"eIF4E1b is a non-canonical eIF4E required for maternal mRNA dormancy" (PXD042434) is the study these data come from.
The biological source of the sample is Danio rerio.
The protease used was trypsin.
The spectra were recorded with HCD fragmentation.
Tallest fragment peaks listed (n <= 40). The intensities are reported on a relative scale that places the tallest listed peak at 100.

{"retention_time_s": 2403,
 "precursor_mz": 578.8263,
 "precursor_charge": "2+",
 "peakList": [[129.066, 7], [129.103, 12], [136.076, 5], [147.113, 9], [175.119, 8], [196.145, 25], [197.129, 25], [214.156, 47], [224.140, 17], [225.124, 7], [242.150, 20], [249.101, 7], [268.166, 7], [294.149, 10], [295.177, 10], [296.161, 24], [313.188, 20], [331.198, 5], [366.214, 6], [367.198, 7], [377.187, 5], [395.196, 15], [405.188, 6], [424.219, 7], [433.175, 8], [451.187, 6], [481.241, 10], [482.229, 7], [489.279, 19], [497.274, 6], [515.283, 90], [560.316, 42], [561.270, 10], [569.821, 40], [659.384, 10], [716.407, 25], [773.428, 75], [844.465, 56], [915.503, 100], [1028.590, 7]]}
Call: QLAAGGVAGAVSR (confidence 0.99)
Formula: C48H85N17O16 | Precursor error: +1.8 ppm | Intensity explained: 69% | Cleavages seen: 9 of 12 | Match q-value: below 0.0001 | Protein: Mitochondrial adenyl nucleotide antiporter SLC25A24 (slc25a24, Q66L49) | Protein positions: 198-210 | Neutral mass: 1155.638 Da
Annotated peaks:
- 129.066: AG internal
- 175.119: y1+
- 214.156: a2+
- 224.140: b2-H2O+
- 225.124: b2-NH3+
- 242.150: b2+
- 295.177: b3-H2O+
- 296.161: b3-NH3+
- 313.188: b3+
- 366.214: b4-H2O+
- 367.198: b4-NH3+
- 424.219: b5-NH3+
- 481.241: b6-NH3+
- 489.279: y5+
- 560.316: y6+
- 569.821: p-H2O++
- 659.384: y7+
- 716.407: y8+
- 773.428: y9+
- 844.465: y10+
- 915.503: y11+
- 1028.590: y12+